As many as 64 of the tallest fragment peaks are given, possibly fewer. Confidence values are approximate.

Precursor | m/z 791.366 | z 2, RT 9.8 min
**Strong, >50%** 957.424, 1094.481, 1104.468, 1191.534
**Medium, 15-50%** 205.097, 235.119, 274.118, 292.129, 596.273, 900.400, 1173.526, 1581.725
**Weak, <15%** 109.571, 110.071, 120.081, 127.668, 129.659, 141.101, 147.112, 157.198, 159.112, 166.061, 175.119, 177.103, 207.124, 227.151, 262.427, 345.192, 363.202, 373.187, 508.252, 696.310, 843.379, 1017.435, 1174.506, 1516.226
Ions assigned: 175.119 -> y1, 508.252 -> y4, 696.310 -> y6, 843.379 -> y7, 900.400 -> y8, 957.424 -> y9, 1094.481 -> y10, 1191.534 -> y11, 596.273 -> y11++, 205.097 -> b2, 292.129 -> b3, 1173.526 -> y11-H2O, 1174.506 -> y11-NH3, 274.118 -> b3-H2O, 373.187 -> b4-H2O, 177.103 -> a2, 1581.725 -> parent, 207.124 -> int(PH-CO), 235.119 -> int(PH), 110.071 -> immonium H, 120.081 -> immonium F
Proposed peptides:
1. FGSVPHGGFGMGFER: 99%
Molecular formula: C72H100N20O19S | Calculated monoisotopic mass: 1580.7194 Da | Bond coverage: 10 of 14 | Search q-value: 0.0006 | Measured neutral mass: 1580.717 Da | Order not shown by the fragments: F1-G2, G10-M11, G12-E14

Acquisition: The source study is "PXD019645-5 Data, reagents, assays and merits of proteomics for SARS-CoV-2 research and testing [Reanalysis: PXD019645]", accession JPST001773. The proteins had been digested by trypsin. The data come from Orbitrap Fusion Lumos.